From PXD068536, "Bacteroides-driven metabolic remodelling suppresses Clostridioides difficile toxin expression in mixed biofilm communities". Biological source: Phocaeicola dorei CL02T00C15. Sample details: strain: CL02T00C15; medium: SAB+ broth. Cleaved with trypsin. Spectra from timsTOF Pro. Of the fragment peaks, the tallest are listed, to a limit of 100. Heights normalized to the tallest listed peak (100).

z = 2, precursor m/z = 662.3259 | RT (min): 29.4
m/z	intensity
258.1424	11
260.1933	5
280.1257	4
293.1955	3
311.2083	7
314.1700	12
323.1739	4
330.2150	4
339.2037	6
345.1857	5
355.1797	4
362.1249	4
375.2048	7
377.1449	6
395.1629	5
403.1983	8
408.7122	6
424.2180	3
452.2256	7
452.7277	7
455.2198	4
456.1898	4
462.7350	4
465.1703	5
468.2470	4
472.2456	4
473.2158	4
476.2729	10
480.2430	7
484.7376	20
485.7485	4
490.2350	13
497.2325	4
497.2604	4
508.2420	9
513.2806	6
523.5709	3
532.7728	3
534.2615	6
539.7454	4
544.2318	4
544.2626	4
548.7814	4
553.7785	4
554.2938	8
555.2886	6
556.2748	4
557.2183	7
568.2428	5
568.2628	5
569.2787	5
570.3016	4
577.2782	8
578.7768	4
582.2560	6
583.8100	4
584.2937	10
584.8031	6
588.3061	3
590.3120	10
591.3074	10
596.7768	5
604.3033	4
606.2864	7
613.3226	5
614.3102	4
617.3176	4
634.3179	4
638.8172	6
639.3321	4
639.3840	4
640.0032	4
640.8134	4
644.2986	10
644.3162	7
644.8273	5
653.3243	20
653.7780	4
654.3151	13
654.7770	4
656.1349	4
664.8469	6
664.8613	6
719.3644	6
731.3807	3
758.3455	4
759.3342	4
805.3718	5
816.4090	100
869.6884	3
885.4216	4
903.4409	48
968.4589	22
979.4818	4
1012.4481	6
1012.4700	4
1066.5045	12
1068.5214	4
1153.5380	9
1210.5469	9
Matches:
#1 LGSYSPENSELK | 0.99
Calculated mass: 1322.6354 Da
Matched intensity: 44%
Cleavages seen: 9 of 11
Observed mass: 1322.637 Da
Order not shown by the fragments: S9-E10, L11-K12
Assignments: 258.14: b3; 260.19: y2; 403.20: b4-H2O; 408.71: y7 2+; 452.23: y8 2+; 452.73: y8 2+ iso1; 476.27: y4; 480.24: a5; 490.24: b5-H2O; 508.24: b5; 557.22: internal-PENSE; 568.26: y10-H2O 2+; 577.28: y10 2+; 590.31: y5; 596.78: y11-H2O 2+; 653.32: p-H2O 2+; 719.36: y6; 816.41: y7; 885.42: y8-H2O; 903.44: y8; 1066.50: y9; 1153.54: y10; 1210.55: y11